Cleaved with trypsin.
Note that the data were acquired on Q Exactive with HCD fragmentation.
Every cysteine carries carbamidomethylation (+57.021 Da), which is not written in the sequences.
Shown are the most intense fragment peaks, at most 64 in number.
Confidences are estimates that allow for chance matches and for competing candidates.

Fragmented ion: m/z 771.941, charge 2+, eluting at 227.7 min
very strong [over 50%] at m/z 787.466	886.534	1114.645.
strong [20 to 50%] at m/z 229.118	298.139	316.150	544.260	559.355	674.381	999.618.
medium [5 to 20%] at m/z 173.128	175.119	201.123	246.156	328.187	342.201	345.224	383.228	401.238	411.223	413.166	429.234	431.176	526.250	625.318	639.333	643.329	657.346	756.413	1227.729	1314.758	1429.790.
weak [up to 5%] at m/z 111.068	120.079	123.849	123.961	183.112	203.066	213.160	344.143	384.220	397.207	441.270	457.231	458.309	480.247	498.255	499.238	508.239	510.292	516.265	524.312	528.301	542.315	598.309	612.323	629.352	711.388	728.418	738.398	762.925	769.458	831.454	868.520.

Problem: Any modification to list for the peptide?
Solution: No modifications to list.

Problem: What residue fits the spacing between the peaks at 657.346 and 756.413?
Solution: The spacing of 99.067 matches valine (V), whose residue mass is 99.068.

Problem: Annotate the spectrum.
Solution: 175.119 [y1], 246.156 [y2], 345.224 [y3], 458.309 [y4], 559.355 [y5], 674.381 [y6], 787.466 [y7], 886.534 [y8], 999.618 [y9], 1114.645 [y10], 1227.729 [y11], 1314.758 [y12], 1429.790 [y13], 229.118 [b2], 316.150 [b3], 429.234 [b4], 544.260 [b5], 657.346 [b6], 756.413 [b7], 769.458 [y7-H2O], 868.520 [y8-H2O], 298.139 [b3-H2O], 411.223 [b4-H2O], 526.250 [b5-H2O], 639.333 [b6-H2O], 738.398 [b7-H2O], 201.123 [a2], 401.238 [a4], 516.265 [a5], 629.352 [a6], 728.418 [a7], 203.066 [int. DS], 213.160 [int. LV], 328.187 [int. DLV], 342.201 [int. LDL], 431.176 [int. DSLD], 441.270 [int. LDLV]

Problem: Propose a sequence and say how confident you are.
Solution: IDSLDLVIDTIVAR
Reliability: high
Other candidates: n/a

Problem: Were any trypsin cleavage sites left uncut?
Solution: No missed sites.

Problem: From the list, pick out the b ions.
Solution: b2, b3, b4, b5, b6 and b7.